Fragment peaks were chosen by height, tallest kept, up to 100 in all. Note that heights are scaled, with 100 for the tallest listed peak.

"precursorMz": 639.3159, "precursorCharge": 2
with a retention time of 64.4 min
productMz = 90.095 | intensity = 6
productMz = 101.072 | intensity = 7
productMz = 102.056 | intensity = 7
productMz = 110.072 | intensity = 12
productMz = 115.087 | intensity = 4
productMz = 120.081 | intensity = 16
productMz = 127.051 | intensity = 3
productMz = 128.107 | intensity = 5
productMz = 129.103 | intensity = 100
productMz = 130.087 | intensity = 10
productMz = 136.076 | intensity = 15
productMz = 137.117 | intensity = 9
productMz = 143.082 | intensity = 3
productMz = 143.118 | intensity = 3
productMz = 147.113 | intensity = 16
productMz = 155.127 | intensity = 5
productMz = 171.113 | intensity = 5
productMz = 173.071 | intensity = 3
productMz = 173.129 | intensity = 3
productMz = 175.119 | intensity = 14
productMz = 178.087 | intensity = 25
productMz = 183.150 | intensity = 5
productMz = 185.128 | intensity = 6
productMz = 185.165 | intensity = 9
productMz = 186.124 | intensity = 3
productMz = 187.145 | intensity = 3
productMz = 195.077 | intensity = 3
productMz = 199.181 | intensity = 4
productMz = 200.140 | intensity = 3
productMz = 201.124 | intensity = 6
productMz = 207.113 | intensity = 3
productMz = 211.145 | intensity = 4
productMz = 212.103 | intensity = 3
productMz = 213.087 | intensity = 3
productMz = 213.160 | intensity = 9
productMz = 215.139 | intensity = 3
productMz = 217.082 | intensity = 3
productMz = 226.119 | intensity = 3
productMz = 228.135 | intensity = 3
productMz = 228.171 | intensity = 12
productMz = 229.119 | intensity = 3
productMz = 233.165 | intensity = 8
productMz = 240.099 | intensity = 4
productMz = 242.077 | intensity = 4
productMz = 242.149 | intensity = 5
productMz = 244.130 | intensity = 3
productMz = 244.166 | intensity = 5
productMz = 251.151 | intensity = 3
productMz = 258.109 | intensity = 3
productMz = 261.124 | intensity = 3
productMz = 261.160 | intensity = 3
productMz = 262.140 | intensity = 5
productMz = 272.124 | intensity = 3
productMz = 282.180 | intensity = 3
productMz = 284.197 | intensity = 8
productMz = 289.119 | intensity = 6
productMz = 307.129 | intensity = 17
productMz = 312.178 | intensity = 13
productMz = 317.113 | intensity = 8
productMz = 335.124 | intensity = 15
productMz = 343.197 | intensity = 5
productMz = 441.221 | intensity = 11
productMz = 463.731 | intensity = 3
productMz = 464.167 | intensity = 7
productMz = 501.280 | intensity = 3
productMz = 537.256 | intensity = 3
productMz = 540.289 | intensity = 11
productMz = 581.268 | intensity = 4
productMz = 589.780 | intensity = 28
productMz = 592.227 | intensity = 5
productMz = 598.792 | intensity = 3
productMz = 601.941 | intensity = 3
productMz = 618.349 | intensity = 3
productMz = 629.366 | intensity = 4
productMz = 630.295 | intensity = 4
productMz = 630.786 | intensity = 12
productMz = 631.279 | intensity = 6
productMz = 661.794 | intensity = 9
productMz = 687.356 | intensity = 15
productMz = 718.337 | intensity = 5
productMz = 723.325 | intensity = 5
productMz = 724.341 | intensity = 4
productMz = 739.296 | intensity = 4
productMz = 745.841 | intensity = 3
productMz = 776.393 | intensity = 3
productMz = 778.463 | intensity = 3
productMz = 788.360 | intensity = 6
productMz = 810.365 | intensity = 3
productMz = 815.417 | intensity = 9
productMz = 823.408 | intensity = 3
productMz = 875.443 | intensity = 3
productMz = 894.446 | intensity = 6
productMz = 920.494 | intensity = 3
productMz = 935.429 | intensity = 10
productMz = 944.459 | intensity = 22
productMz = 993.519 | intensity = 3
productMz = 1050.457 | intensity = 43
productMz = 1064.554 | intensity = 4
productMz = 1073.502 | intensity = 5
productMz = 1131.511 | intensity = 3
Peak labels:
m/z 120.08: imm. F
m/z 129.10: y1-H2O
m/z 130.09: y1-NH3
m/z 147.11: y1
m/z 211.15: b2-NH3
m/z 228.17: b2
m/z 244.13: y2-H2O
m/z 262.14: y2
m/z 343.20: b3
m/z 581.27: y9-NH3²⁺
m/z 589.78: y9²⁺
m/z 788.36: y6
m/z 935.43: y7
m/z 1050.46: y8
m/z 1131.51: b9
Putative IDs: {"VKDFC(+125.05)ANLDK": "near certain"}
Theoretical neutral mass: 1276.6122 Da
Precursor error: +4.0 ppm
Share of listed intensity explained: 35%
Backbone bonds with an ion: 6 of 9
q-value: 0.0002
Protein's organism: Drosophila melanogaster
Residues the ladder does not order: C5-L8
Further peaks fit a co-eluting peptide: VLAVAVYNHYK (2+, m/z 638.86): b2 213.16, b3 284.20, y5 724.34, y6 823.41, y7 894.45, y8 993.52, y9 1064.55

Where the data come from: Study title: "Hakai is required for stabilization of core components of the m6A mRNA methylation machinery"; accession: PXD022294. The sample material stems from Drosophila melanogaster. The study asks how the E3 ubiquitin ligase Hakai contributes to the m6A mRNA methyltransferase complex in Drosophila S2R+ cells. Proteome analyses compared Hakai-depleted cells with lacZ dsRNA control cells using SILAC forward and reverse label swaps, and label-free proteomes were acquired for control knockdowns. Experimental condition: strain: S2R+; material: cells; silac mix: Hakai knockdown (heavy) vs lacZ control knockdown (light), forward. The digesting enzyme was trypsin. How were the spectra acquired? On Q Exactive Plus, using HCD.